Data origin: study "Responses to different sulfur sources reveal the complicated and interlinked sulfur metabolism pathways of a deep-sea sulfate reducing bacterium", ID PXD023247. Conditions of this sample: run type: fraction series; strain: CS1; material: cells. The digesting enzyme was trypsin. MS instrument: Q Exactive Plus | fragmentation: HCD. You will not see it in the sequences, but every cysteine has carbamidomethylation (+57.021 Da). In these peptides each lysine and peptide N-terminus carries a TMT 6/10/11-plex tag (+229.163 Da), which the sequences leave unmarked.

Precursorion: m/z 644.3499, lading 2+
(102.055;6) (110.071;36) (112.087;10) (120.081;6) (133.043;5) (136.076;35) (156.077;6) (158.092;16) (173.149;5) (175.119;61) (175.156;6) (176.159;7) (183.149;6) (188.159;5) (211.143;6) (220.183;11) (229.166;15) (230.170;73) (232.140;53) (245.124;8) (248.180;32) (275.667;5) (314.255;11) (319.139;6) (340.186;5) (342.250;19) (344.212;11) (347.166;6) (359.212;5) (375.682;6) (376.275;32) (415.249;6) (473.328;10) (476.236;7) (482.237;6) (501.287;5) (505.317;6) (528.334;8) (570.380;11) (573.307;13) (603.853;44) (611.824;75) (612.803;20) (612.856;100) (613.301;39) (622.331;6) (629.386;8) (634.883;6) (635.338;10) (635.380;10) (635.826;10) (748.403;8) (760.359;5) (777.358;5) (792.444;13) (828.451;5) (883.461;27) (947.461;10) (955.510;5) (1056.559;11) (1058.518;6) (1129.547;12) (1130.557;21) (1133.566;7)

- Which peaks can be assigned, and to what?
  {"y1+": 175.12, "y6+": 760.36, "b1+": 344.21, "b2+": 415.25, "b3+": 528.33, "b4+": 629.39, "b5+": 792.44, "b6+": 955.51, "y1-NH3+": 158.09, "y2-NH3+": 245.12, "parent-H2O++": 635.34, "parent-NH3++": 635.83, "Imm-R-NH3": 112.09, "Imm-Y": 136.08, "tag ion": 230.17}

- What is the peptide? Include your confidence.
  NALTYYASR
Certainty: 0.99

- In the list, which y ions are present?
  y1 and y6.

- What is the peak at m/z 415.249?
  The ion at m/z 415.249 is b2+, corresponding to the first 2 residues (NA), charge 1+.

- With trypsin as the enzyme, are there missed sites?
  No missed cleavages.

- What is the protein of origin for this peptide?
  Translation initiation factor eIF2B subunit gamma (DQK91_11500, A0A6P1ZJ62), residues 127 to 135 (not unique: other genes encoding it, 1).